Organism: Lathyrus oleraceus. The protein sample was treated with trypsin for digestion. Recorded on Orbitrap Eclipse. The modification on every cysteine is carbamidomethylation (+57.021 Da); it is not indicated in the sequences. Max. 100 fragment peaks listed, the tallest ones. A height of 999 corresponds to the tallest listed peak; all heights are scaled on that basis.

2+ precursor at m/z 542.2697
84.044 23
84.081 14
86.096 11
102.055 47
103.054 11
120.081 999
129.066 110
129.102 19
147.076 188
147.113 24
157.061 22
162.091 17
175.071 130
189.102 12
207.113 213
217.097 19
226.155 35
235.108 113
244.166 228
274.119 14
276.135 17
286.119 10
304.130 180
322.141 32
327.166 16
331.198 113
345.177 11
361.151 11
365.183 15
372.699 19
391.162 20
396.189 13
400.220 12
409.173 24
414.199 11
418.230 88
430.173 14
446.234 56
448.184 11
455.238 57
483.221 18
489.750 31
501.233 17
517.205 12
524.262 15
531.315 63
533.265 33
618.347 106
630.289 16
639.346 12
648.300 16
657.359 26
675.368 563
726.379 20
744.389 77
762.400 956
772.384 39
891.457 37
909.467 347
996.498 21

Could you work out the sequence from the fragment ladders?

Precursor m/z 542.2697, charge 2+, neutral mass 1082.525 Da.

y series, C-terminal residue first, counted from water plus a proton (19.018):
y1 147.113: +128.095 = K
y2 244.166: +97.053 = P
y3 331.198: +87.032 = S
y4 418.230: +87.032 = S
y5 531.315: +113.085 = L/I
y6 618.347: +87.032 = S
y7 675.368: +57.021 = G
y8 762.400: +87.032 = S
y9 909.467: +147.067 = F
y10 996.498: +87.031 = S
Between the last y ion and the whole peptide (MH+): 87.03 = S

Start at 1.007 (a proton) and follow the b series from the N-terminus:
b2 175.071: +174.064 = possibly S + S
b3 322.141: +147.070 = F
b4 409.173: +87.032 = S

The matching peptide is SSFSGSLSSPK; 1082.524 Da is its calculated mass. The mass differences alone cannot distinguish L from I.

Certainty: near certain
Fragment ions:
147.113: y1 +K
244.166: y2 +P
331.198: y3 +S
418.230: y4 +S
531.315: y5 +L
618.347: y6 +S
675.368: y7 +G
762.400: y8 +S
909.467: y9 +F
455.238: y9^2
996.498: y10 +S
175.071: b2 +SS
322.141: b3 +F
409.173: b4 +S
129.102: y1-H2O
226.155: y2-H2O
400.220: y4-H2O
657.359: y7-H2O
744.389: y8-H2O
372.699: y8-H2O^2
891.457: y9-H2O
446.234: y9-H2O^2
489.750: y10-H2O^2
157.061: b2-H2O
304.130: b3-H2O
391.162: b4-H2O
448.184: b5-H2O
648.300: b7-H2O
147.076: a2
533.265: prec-H2O^2
207.113: internal SF-CO
217.097: internal SF-H2O
235.108: internal SF
345.177: internal SGSL
84.081: Imm-K-NH3
86.096: Imm-L/I
120.081: Imm-F